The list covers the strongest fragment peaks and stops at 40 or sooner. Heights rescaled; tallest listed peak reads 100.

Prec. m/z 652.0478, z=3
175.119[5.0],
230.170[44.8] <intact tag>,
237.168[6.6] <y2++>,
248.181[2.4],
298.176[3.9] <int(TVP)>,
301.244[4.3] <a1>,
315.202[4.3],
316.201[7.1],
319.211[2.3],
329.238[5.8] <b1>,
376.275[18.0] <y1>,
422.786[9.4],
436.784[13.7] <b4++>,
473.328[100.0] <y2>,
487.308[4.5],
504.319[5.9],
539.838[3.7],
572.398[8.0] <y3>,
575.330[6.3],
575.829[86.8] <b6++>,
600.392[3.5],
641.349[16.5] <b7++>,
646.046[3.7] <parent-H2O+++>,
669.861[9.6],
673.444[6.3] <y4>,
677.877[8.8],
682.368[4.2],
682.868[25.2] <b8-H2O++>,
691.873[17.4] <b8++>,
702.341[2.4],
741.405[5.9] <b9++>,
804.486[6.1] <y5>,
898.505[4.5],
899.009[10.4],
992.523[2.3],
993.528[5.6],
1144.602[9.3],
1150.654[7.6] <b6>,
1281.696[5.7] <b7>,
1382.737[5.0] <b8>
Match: [TMT6plex]-VK[TMT6plex]GEYDMTVPK[TMT6plex] (99%)
PTMs: a TMT 6/10/11-plex tag on the N-terminus, a TMT 6/10/11-plex tag on K2 and a TMT 6/10/11-plex tag on K11
Elemental formula: C80[13C]12H151N16[15N]3O24S
Calculated monoisotopic mass: 1953.1214 Da
Precursor error: +0.1 ppm
Share of listed intensity explained: 78%
Source protein: Neuroblast differentiation-associated protein AHNAK (AHNAK, Q09666)
Position in protein: 960-970
Taxon: Homo sapiens
Neutral mass: 1953.122 Da

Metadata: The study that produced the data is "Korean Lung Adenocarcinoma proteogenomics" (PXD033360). Material from Homo sapiens was analysed. Sample details: material: lung tissue; clinical group: never-smoker lung adenocarcinoma without EGFR or ALK alteration; extract: tryptic peptides, high-pH reversed-phase fraction, global proteome; fraction: 8. Proteins were subjected to digestion with trypsin. Instrument: Q Exactive; fragmentation: HCD.